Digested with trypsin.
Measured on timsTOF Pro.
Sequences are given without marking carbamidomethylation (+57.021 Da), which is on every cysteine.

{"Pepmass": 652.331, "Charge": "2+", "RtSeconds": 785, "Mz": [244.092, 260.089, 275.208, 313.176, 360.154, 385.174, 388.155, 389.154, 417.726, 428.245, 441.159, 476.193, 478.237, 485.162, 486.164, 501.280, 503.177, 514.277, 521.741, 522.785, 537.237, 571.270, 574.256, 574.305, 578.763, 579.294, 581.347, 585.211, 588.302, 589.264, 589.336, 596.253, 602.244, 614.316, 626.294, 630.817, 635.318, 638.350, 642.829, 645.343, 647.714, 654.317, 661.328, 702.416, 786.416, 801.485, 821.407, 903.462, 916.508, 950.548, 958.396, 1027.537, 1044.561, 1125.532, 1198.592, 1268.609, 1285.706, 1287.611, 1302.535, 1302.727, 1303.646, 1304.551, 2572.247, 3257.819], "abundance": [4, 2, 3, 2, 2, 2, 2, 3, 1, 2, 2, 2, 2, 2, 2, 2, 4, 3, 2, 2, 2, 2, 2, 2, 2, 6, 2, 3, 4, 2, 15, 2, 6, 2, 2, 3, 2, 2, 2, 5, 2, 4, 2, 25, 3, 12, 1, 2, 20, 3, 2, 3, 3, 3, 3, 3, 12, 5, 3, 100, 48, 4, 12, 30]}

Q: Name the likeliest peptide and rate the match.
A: SGDQDVINEAKK, 99%

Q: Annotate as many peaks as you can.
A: 1303.646 (p) | 702.416 (y6) | 916.508 (y8) | 589.336 (y5) | 801.485 (y7) | 602.244 (b6) | 503.177 (b5) | 275.208 (y2) | 585.211 (b6-NH3) | 1198.592 (y11-H2O) | 1044.561 (y9) | 1027.537 (y9-NH3) | 514.277 (y9-NH3++) | 958.396 (b9) | 522.785 (y9++) | 260.089 (b3) | 485.162 (b5-H2O)